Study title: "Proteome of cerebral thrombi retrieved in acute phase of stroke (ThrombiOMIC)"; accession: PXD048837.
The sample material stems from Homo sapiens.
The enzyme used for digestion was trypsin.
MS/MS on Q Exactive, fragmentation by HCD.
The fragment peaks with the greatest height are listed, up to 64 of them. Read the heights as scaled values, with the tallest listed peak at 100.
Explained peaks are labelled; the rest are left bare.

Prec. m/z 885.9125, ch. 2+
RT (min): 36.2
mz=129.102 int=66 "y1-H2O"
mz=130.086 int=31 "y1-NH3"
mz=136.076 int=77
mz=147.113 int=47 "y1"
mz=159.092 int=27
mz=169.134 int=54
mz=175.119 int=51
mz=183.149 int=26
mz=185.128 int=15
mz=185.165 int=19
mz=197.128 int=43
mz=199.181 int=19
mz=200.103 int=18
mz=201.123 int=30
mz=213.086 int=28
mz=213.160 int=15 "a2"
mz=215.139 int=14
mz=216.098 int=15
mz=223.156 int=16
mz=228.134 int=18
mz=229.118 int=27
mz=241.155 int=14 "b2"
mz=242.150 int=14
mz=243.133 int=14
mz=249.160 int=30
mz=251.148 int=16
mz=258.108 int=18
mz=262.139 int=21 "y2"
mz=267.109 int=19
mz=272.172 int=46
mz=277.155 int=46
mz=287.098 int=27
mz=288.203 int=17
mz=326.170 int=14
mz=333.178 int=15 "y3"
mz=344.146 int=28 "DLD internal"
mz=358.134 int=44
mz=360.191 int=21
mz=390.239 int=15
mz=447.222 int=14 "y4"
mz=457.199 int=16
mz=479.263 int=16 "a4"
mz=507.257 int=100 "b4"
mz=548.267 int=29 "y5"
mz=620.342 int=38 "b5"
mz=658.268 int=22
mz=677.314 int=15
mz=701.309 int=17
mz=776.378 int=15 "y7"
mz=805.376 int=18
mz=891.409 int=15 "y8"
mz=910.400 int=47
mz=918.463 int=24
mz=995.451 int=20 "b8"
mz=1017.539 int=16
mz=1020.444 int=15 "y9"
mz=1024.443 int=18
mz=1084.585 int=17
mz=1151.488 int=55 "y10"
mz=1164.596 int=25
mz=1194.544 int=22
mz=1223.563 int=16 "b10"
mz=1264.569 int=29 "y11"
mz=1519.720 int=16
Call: [Formyl]-VIEHIMEDLDTNADK
Conf.: 0.80